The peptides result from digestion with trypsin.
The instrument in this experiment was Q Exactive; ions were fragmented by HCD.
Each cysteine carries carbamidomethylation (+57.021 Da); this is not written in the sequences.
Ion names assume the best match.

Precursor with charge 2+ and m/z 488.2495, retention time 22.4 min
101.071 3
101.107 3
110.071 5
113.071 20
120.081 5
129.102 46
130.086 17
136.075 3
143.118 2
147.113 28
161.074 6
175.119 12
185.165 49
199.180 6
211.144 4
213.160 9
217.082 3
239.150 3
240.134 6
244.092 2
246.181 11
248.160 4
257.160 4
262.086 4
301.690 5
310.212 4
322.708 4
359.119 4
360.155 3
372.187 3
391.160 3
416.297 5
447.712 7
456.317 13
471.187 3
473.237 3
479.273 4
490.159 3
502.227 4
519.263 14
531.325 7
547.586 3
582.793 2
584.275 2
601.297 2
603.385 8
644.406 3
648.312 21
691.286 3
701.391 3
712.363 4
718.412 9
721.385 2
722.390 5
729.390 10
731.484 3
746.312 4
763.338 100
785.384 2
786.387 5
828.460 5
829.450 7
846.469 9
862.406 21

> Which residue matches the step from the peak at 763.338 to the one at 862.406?
A difference of 99.068 is observed; it matches valine (V), residue mass 99.068.

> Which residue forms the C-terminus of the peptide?
Arginine, i.e. R.

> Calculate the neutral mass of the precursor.
By the relation M = (m/z − 1.00728) × 2, M is 974.484 Da.

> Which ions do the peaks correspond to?
175.119 [y1 +R]; 648.312 [y5]; 763.338 [y6 +D]; 862.406 [y7 +V]; 213.160 [b2 +LV]; 257.160 [y2-NH3]; 746.312 [y6-NH3]; 185.165 [a2]; 244.092 [EN internal]; 359.119 [DEN internal]; 490.159 [DENM internal]

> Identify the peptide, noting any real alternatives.
LVDENMVR 99%
Another precursor seems to contribute: KQDFPLVK, charge 2, m/z 487.79; its peaks: 147.113 [y1]; 246.181 [y2]; 372.187 [b3]; 456.317 [y4]; 603.385 [y5]; 718.412 [y6]; 729.390 [b6]; 828.460 [b7]; 846.469 [y7]